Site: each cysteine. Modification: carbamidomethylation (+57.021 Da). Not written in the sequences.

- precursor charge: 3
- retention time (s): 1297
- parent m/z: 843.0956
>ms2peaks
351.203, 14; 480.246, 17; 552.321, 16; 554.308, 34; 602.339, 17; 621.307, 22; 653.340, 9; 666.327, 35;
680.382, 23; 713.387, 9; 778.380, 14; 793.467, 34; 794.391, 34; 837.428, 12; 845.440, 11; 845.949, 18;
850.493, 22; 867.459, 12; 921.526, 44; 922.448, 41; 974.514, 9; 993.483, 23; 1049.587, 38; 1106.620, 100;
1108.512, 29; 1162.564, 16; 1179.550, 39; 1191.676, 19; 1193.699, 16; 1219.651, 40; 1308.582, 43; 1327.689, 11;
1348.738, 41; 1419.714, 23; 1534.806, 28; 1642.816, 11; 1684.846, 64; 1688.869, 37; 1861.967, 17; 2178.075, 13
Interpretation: AVGRPAQLGAQGLEADAQQWEFGK
How sure: confident
Also possible: none
Chemical formula: C111H171N33O35 | Calculated monoisotopic mass: 2526.2615 Da | Precursor error: +1.4 ppm | Explained intensity: 64% | Backbone bonds with an ion: 17 of 23 | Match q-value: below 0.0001 | From protein: 182 kDa tankyrase-1-binding protein (Tnks1bp1, P58871) | Protein positions: 819-842 | Precursor neutral mass: 2526.265 Da | Order not shown by the fragments: A1-A6, G23-K24
Explained peaks: [(351.203, "y3"), (480.246, "y4"), (552.321, "b6"), (666.327, "y5"), (680.382, "b7"), (793.467, "b8"), (794.391, "y6"), (837.428, "prec-17^3+"), (850.493, "b9"), (867.459, "b18^2+"), (921.526, "b10"), (922.448, "y7"), (993.483, "y8"), (1049.587, "b11"), (1106.620, "b12"), (1108.512, "y9"), (1162.564, "b22^2+"), (1179.550, "y10"), (1308.582, "y11"), (1348.738, "b14"), (1534.806, "b16"), (1861.967, "b19")]

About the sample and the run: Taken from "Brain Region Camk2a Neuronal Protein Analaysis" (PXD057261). organism=Mus musculus. Recorded for this sample: extract: BONCAT-labelled protein enrichment (DBCO beads). Digest: trypsin. Instrument: timsTOF Pro.